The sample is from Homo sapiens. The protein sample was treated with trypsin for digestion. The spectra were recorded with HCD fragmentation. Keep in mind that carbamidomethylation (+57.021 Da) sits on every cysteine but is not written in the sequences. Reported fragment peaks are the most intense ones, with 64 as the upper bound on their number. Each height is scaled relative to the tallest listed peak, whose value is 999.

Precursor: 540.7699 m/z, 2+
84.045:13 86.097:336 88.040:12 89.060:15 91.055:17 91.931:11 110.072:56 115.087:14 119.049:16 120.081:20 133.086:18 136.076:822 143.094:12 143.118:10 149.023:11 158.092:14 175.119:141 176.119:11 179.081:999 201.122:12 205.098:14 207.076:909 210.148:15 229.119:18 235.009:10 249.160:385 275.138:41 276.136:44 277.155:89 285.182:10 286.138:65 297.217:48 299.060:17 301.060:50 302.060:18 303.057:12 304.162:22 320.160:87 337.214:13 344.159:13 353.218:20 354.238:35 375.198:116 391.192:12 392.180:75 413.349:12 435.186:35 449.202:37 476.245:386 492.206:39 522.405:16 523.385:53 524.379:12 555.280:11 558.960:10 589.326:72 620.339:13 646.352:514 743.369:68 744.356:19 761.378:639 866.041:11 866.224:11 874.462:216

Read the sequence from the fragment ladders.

For precursor m/z 540.7699 and charge 2+: neutral mass 1079.525 Da.

y-ion series, C-terminus onward, starting at 19.018 (water plus a proton):
y1 175.119: +156.101 = R
y2 304.162: +129.043 = E
y3 375.198: +71.036 = A
y4 476.245: +101.047 = T
y5 589.326: +113.081 = L/I
y6 646.352: +57.026 = G
y7 761.378: +115.026 = D
y8 874.462: +113.084 = L/I
Difference between MH+ and the last y ion: 206.07 = Y with the terminal +43.01

b ladder as read from the N-terminus, with a proton (1.007) as the base:
b1 207.076: +206.069 = Y with the terminal +43.01
b2 320.160: +113.084 = L/I
b3 435.186: +115.026 = D
b4 492.206: +57.020 = G

For the matched peptide, [Carbamyl]-YLDGLTAER, the calculated mass is 1079.525 Da. Note that the steps do not separate L from I.

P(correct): 99%
Peak labels: 175.12 -> y1 +R | 304.16 -> y2 +E | 375.20 -> y3 +A | 476.25 -> y4 +T | 589.33 -> y5 +L | 646.35 -> y6 +G | 761.38 -> y7 +D | 874.46 -> y8 +L | 207.08 -> b1 +[Carbamyl]-Y | 320.16 -> b2 +L | 435.19 -> b3 +D | 492.21 -> b4 +G | 158.09 -> y1-NH3 | 743.37 -> y7-H2O | 744.36 -> y7-NH3 | 179.08 -> a1 | 201.12 -> internal LD-CO | 229.12 -> internal LD | 286.14 -> internal LDG | 84.05 -> imm. E-H2O | 86.10 -> imm. L/I | 88.04 -> imm. D | 136.08 -> imm. Y